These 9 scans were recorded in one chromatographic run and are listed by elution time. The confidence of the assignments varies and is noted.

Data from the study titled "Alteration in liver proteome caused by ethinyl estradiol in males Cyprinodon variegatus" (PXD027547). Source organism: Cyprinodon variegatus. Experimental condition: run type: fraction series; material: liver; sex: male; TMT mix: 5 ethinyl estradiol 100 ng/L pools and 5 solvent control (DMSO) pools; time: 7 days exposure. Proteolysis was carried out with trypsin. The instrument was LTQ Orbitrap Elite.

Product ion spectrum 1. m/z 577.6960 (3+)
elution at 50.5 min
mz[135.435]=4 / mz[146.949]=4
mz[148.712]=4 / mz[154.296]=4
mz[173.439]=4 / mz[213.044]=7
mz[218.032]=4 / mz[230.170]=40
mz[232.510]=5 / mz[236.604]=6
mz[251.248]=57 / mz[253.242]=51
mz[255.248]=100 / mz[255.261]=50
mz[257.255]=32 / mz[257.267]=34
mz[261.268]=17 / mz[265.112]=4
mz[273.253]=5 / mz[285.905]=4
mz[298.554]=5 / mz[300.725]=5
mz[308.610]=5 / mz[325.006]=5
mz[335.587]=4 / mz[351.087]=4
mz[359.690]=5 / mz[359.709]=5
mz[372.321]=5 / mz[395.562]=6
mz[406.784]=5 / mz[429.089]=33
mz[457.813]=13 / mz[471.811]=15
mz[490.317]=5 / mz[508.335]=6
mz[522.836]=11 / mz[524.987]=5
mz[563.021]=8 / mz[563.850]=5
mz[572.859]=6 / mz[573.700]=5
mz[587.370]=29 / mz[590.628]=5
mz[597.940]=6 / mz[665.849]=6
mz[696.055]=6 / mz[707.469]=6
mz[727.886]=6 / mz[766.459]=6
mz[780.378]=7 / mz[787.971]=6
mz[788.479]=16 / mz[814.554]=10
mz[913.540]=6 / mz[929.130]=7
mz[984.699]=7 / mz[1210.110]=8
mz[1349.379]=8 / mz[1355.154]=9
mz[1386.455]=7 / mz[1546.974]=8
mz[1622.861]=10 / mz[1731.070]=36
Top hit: (tmt)-VK(tmt)QQTTPNK(tmt)
Assignment confidence: 0.50
Marked peaks: 230.170 -> intact tag | 471.811 -> b(4)++ | 490.317 -> y(2) | 563.850 -> b(6)-H2O++ | 572.859 -> b(6)++ | 587.370 -> y(3) | 814.554 -> b(3) | 1731.070 -> p

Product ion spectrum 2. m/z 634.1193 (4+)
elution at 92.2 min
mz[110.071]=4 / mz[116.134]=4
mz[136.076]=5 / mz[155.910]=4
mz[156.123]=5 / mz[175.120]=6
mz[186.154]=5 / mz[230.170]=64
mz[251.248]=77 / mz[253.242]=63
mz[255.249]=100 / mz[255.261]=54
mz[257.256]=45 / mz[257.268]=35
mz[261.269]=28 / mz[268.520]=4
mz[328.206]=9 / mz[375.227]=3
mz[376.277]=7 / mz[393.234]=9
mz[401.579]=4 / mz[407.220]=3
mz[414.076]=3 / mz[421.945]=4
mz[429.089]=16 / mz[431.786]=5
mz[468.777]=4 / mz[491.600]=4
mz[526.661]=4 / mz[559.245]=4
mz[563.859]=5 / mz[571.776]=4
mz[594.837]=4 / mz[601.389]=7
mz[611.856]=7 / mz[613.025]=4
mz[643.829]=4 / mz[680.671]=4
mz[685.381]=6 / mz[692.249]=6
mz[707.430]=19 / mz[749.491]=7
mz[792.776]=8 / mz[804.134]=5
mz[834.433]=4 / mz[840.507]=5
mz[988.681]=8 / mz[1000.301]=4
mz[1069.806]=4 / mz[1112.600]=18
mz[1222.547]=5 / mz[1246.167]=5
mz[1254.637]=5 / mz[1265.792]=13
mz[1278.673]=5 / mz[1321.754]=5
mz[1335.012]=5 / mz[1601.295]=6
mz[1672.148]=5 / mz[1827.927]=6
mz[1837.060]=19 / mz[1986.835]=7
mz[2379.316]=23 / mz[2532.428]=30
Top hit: unidentified

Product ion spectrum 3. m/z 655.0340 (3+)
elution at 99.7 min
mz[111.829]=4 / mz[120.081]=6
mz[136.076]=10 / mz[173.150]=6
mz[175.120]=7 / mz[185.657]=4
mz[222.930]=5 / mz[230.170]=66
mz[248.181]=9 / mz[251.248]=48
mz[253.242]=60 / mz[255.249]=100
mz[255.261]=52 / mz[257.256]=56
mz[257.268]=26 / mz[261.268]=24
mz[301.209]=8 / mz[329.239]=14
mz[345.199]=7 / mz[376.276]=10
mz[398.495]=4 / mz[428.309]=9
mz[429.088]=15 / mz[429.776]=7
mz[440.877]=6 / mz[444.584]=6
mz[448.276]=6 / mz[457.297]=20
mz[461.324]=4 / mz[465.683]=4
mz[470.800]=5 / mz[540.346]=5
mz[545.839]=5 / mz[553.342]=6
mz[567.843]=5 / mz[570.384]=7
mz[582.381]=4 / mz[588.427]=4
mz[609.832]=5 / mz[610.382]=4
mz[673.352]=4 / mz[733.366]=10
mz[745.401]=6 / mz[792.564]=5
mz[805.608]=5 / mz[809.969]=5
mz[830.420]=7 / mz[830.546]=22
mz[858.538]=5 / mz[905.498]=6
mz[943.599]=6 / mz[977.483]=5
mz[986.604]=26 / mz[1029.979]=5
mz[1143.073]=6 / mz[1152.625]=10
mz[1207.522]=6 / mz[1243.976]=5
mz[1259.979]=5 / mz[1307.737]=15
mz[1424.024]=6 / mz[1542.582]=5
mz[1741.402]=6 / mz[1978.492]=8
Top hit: (tmt)-DK(tmt)GVQFPPLSTC(cam)R
Assignment confidence: 0.80
Marked peaks: 120.081 -> imm(F) | 175.120 -> y(1) | 230.170 -> intact tag | 345.199 -> b(1) | 429.776 -> b(4)++ | 733.366 -> y(6) | 830.420 -> y(7) | 830.546 -> a(4) | 858.538 -> b(4) | 977.483 -> y(8) | 986.604 -> b(5)

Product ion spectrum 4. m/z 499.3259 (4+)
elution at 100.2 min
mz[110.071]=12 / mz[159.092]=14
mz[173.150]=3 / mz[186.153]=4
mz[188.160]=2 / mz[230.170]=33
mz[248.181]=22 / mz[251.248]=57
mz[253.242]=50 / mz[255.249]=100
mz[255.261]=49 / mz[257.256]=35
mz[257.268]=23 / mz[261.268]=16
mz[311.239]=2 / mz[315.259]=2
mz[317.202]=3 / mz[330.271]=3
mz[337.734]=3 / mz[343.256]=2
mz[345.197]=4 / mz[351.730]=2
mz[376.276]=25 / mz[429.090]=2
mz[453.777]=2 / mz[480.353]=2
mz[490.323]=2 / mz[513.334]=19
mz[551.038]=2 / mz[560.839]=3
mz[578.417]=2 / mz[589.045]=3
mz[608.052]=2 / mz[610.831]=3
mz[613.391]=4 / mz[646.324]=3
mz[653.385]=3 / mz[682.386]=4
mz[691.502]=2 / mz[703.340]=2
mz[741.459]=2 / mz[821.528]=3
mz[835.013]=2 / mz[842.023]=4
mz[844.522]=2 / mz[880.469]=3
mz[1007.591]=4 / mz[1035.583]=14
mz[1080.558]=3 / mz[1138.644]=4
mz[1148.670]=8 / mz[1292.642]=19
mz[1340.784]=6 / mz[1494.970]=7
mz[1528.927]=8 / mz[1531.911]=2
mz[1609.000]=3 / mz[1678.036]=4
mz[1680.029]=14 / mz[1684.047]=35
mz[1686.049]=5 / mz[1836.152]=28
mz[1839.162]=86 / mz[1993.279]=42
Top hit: (tmt)-DK(tmt)FGEILK(tmt)K(tmt)
Assignment confidence: 0.90
Marked peaks: 230.170 -> intact tag | 317.202 -> a(1) | 345.197 -> b(1) | 351.730 -> b(2)++ | 376.276 -> y(1) | 453.777 -> b(4)++ | 480.353 -> y(4)++ | 821.528 -> a(3) | 1007.591 -> a(5) | 1035.583 -> b(5) | 1148.670 -> b(6)

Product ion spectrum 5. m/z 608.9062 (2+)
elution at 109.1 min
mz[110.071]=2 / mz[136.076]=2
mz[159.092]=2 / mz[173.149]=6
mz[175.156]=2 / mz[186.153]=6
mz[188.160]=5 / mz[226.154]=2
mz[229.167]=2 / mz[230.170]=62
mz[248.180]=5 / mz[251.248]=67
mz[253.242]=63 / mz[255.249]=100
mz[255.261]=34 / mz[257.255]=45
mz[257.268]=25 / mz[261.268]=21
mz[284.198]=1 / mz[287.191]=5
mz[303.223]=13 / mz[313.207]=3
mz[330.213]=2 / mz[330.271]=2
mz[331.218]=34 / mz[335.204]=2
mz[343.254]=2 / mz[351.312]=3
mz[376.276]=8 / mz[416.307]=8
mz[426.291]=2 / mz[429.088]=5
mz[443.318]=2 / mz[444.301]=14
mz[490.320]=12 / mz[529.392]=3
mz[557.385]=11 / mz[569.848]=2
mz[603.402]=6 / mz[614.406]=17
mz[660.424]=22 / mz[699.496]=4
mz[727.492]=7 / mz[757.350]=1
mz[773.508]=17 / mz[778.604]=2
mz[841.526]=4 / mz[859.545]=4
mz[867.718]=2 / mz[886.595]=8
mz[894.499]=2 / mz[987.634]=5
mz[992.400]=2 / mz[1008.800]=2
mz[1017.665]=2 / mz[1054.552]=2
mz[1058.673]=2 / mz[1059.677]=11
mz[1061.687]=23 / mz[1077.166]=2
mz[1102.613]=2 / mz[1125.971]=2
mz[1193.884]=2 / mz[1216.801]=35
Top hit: (tmt)-TILGLNK(tmt)
Assignment confidence: 0.90
Marked peaks: 230.170 -> intact tag | 284.198 -> int. ILG | 303.223 -> a(1) | 331.218 -> b(1) | 376.276 -> y(1) | 416.307 -> a(2) | 426.291 -> b(2)-H2O | 444.301 -> b(2) | 490.320 -> y(2) | 529.392 -> a(3) | 557.385 -> b(3) | 603.402 -> y(3) | 614.406 -> b(4) | 660.424 -> y(4) | 699.496 -> a(5) | 727.492 -> b(5) | 773.508 -> y(5) | 886.595 -> y(6) | 1216.801 -> p

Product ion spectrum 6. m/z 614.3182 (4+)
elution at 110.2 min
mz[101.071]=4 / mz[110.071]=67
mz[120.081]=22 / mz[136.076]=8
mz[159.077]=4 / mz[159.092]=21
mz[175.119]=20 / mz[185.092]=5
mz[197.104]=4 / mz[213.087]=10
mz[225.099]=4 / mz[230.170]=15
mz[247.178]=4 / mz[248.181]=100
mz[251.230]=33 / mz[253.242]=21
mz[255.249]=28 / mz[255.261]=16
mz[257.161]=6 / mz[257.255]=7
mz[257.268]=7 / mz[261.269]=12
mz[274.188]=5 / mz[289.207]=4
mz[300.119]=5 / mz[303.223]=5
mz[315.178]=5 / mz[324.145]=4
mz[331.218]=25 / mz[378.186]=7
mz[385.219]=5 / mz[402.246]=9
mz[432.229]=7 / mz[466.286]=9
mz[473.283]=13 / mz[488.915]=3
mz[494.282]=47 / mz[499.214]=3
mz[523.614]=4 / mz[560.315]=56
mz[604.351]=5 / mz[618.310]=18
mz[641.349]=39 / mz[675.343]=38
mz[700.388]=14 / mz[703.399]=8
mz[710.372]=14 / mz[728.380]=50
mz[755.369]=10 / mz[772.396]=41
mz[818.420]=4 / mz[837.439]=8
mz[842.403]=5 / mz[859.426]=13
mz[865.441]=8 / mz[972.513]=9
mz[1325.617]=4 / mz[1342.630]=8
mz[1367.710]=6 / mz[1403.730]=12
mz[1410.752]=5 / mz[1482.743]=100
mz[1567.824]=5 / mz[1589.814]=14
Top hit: unidentified

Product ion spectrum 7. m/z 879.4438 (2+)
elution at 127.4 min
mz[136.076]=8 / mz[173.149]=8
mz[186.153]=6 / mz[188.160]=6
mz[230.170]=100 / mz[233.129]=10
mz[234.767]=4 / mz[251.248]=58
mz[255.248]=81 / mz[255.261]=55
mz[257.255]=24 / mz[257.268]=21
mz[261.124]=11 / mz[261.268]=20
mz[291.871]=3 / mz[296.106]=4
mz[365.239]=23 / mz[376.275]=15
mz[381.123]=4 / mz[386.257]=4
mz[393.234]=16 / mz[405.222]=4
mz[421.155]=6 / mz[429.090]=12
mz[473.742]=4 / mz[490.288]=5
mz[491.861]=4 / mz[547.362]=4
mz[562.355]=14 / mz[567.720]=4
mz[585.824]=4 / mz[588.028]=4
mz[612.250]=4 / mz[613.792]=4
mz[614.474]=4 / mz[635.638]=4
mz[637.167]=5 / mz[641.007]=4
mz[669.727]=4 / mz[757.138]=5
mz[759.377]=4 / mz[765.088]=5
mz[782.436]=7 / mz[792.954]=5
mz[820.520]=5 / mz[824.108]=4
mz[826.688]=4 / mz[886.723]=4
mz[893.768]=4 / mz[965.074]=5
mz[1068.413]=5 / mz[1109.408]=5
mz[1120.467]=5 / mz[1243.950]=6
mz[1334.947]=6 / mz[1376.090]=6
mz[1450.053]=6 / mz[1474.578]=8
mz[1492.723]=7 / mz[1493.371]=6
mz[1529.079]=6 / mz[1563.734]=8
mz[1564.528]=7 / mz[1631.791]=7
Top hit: (tmt)-YPYC(cam)YGYWK(tmt)
Assignment confidence: 0.70
Marked peaks: 136.076 -> imm(Y) | 230.170 -> intact tag | 365.239 -> a(1) | 376.275 -> y(1) | 393.234 -> b(1) | 490.288 -> b(2) | 562.355 -> y(2) | 782.436 -> y(4)

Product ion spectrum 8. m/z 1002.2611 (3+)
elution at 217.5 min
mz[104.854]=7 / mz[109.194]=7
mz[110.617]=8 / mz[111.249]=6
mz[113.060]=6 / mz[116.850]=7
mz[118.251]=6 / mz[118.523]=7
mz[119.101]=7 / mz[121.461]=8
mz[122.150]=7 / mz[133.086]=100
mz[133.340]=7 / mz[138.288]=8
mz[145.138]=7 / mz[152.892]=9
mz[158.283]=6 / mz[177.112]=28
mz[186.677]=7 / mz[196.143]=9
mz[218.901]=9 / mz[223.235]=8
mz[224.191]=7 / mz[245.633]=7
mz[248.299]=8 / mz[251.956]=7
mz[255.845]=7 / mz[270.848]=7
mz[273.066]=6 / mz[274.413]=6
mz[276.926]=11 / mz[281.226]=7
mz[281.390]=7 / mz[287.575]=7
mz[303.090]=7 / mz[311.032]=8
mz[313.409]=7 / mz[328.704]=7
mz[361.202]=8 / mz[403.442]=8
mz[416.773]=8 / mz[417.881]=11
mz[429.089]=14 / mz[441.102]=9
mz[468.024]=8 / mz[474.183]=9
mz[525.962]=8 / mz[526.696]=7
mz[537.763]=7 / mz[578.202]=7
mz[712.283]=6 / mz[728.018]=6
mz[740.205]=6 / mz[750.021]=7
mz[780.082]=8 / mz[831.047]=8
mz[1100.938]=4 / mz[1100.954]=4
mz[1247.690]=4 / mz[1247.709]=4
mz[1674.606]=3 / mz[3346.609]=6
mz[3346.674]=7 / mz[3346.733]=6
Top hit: not identified

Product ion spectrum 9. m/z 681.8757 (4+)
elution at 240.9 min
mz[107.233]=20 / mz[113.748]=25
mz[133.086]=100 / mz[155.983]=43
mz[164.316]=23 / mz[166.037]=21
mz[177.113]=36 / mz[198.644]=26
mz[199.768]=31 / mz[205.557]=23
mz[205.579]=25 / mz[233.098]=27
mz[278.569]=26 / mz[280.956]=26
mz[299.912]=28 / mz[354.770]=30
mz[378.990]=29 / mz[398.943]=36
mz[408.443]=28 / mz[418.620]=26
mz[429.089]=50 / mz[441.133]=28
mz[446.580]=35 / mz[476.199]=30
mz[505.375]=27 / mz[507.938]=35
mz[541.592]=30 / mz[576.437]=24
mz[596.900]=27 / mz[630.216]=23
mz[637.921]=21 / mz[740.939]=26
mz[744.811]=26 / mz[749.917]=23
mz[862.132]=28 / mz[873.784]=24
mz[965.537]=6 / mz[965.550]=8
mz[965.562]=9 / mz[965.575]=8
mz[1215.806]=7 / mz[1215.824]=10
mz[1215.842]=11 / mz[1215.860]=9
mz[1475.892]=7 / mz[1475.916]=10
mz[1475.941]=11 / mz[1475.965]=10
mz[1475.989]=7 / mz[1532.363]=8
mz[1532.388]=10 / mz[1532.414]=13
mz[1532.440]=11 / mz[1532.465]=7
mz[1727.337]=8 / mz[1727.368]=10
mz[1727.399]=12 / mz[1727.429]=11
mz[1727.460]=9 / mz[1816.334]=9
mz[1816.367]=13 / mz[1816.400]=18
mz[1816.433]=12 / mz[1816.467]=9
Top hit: unassigned